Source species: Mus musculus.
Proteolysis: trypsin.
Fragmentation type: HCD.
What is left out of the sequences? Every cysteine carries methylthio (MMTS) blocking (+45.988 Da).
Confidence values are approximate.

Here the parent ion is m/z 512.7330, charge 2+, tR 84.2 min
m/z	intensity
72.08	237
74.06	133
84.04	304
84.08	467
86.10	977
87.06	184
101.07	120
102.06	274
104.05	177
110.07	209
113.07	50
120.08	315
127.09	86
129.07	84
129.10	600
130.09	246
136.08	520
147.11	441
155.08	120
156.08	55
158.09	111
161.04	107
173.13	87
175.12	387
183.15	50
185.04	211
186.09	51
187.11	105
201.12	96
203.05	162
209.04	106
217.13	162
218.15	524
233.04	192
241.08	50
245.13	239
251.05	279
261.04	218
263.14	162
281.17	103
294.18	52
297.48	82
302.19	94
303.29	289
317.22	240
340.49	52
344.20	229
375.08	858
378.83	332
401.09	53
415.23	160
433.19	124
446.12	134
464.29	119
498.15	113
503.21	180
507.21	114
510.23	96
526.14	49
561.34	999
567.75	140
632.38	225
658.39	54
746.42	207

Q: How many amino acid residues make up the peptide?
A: Residues: 9.

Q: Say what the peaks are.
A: 561.34 = y5, 375.08 = b3-H2O, 129.10 = y1-H2O, 218.15 = y2, 84.08 = K-NH3 immonium, 147.11 = y1, 120.08 = F immonium, 84.04 = E-H2O immonium, 251.05 = a2, 102.06 = a1, 130.09 = y1-NH3, 317.22 = y3, 72.08 = V immonium, 344.20 = int PFV, 632.38 = y6, 261.04 = b2-H2O, 746.42 = y7, 87.06 = N immonium, 415.23 = int APFV, 446.12 = b4-H2O, 464.29 = y4, 281.17 = y5^2+, 201.12 = y2-NH3

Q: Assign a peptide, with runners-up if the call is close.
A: ECNAPFVAK (confidence 0.99)

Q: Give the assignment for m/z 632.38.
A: Peak m/z 632.38 -> y6: the last 6 residues (APFVAK), charge 1+.

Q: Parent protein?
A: Ras-responsive element-binding protein 1 (Rreb1, Q3UH06), residues 792 to 800.

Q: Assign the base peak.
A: m/z 561.34 represents y5, namely the last 5 residues (PFVAK), charge 1+.

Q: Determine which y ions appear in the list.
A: y1, y2, y3, y4, y5, y6 and y7.